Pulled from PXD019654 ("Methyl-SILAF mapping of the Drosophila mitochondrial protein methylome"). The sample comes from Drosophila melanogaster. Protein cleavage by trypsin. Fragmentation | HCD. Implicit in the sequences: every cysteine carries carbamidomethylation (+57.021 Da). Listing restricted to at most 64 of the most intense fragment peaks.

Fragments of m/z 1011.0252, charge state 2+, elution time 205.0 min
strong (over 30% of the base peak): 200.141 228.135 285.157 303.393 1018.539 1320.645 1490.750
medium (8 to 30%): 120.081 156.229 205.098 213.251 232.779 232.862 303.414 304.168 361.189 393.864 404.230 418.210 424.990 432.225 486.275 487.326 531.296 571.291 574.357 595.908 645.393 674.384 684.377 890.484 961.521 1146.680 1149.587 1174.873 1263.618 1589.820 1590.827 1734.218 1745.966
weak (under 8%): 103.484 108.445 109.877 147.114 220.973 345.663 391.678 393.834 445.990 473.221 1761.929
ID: NIGFVGLGNMGANMASNLIK, probability 0.99
Chemical formula: C87H145N25O26S2
Calculated monoisotopic mass: 2020.0234 Da
Error: +6.2 ppm
Matched intensity: 62%
Cleavages seen: 14 of 19
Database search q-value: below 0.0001
Order not shown by the fragments: N1-I2, G6-L7, N13-M14, N17-I19
Fragment ions:
b2: 228.135
b3: 285.157
y13: 1320.645
y15: 1490.750
a2: 200.141
y10: 1018.539
b4: 432.225
y11: 1149.587
y12: 1263.618
a4: 404.230
y16 isotope: 1590.827
y5: 574.357
y8: 890.484
b5: 531.296
b6-NH3: 571.291
imm. F: 120.081
y16: 1589.820
b7-NH3: 684.377
y6: 645.393
y9: 961.521
internal-GFV: 304.168
internal-GF: 205.098
y4: 487.326
internal-GFVG: 361.189
y1: 147.114